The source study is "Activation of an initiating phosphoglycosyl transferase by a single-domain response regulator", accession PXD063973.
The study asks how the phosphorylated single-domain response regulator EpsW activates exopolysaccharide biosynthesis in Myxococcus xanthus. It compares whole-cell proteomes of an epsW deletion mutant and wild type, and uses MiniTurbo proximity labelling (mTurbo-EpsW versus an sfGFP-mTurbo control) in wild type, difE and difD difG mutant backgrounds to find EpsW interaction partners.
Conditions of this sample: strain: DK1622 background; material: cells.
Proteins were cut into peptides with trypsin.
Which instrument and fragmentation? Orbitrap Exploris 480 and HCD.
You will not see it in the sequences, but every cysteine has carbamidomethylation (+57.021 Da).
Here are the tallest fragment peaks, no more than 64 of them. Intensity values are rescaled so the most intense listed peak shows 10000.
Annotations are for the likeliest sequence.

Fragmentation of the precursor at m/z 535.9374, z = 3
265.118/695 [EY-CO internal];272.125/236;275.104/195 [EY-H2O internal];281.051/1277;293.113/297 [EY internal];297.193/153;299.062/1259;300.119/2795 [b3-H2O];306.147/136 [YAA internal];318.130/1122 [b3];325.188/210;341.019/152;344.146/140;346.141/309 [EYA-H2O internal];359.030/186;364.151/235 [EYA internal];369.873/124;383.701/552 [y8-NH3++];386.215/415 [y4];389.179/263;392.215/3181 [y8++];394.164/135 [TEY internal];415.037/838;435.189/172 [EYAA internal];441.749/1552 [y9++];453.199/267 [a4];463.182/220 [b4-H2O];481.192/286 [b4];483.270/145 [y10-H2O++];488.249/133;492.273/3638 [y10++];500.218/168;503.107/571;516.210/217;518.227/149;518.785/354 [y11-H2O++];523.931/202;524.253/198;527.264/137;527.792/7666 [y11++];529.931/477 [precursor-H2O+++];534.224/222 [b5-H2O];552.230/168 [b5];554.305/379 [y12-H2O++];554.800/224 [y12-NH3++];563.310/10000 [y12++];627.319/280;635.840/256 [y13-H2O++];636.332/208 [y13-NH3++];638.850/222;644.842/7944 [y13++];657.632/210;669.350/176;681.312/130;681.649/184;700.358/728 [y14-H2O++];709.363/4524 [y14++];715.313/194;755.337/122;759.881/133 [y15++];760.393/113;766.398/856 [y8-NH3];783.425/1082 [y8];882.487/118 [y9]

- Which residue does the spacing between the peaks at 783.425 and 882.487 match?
  With a residue mass of 99.068, valine (V) matches the gap of 99.062.

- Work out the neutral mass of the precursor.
  Neutral mass: 1604.790 Da; formula: (m/z − 1.00728) × 3.

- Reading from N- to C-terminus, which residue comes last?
  R = arginine.

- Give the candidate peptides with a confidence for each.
  1. STEYAATVPSGRPGGR (firm, 99%)

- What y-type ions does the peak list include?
  y4, y8, y9, y10, y11, y12, y13, y14 and y15.

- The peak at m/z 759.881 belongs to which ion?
  The ion y15++ gives the peak at m/z 759.881; it corresponds to the last 15 residues (TEYAATVPSGRPGGR), charge 2+.

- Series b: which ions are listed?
  b3, b4 and b5.

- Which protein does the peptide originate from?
  Serine/threonine-protein kinase pkn6 (pkn6, P54738), residues 467 to 482.